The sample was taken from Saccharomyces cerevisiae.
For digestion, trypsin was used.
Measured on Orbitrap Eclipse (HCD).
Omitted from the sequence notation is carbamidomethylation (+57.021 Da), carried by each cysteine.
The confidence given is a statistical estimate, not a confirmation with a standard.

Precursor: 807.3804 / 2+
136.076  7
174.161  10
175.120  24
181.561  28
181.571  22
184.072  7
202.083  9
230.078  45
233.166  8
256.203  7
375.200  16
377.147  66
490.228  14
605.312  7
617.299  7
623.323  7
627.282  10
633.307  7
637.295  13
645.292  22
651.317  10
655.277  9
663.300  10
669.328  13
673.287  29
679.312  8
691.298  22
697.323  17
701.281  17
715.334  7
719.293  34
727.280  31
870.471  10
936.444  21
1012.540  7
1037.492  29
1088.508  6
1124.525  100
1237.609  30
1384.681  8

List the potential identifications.
NDFLSTEK(ac)FDAER (confidence 0.99)

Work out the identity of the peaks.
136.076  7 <?>
174.161  10 <?>
175.120  24 <y1>
181.561  28 <?>
181.571  22 <?>
184.072  7 <?>
202.083  9 <a2>
230.078  45 <b2>
233.166  8 <?>
256.203  7 <?>
375.200  16 <y3>
377.147  66 <b3>
490.228  14 <b4>
605.312  7 <?>
617.299  7 <?>
623.323  7 <?>
627.282  10 <?>
633.307  7 <?>
637.295  13 <y5>
645.292  22 <?>
651.317  10 <?>
655.277  9 <?>
663.300  10 <?>
669.328  13 <?>
673.287  29 <?>
679.312  8 <?>
691.298  22 <?>
697.323  17 <?>
701.281  17 <?>
715.334  7 <?>
719.293  34 <?>
727.280  31 <?>
870.471  10 <?>
936.444  21 <y7>
1012.540  7 <?>
1037.492  29 <y8>
1088.508  6 <?>
1124.525  100 <b9>
1237.609  30 <y10>
1384.681  8 <y11>